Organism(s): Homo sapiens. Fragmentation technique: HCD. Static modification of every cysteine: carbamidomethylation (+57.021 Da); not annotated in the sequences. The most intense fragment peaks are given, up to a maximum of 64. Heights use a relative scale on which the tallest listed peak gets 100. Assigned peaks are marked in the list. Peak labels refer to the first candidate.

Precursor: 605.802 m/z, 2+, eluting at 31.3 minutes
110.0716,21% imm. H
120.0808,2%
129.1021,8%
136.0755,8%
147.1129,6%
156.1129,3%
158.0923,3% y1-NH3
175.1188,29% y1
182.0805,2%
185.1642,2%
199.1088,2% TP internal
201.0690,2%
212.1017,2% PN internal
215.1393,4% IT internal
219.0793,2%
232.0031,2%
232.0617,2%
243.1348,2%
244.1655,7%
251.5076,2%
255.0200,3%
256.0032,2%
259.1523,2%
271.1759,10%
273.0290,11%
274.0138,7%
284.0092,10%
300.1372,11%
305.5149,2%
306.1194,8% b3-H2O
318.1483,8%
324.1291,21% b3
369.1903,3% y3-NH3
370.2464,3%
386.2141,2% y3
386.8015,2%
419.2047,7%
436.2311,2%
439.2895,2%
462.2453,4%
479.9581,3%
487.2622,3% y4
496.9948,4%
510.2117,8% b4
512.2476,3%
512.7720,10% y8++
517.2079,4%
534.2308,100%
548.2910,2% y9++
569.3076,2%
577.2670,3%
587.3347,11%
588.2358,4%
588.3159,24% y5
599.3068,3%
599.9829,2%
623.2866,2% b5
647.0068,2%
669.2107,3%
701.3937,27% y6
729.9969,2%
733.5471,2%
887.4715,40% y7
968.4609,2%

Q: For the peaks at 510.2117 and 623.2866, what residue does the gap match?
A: Here the gap is 113.0749, a match for leucine or isoleucine (L/I) with its residue mass of 113.0841.

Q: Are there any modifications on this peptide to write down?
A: No, there is none to report.

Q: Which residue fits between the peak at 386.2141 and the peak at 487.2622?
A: The residue matching the gap of 101.0481 is threonine (T), residue mass 101.0477.

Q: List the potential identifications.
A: DAHWITTPNR
Estimated confidence: high
Lower-ranked matches: none close

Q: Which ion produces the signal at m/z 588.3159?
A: The peak at m/z 588.3159 is the ion y5, which here means the last 5 residues (TTPNR), charge 1+.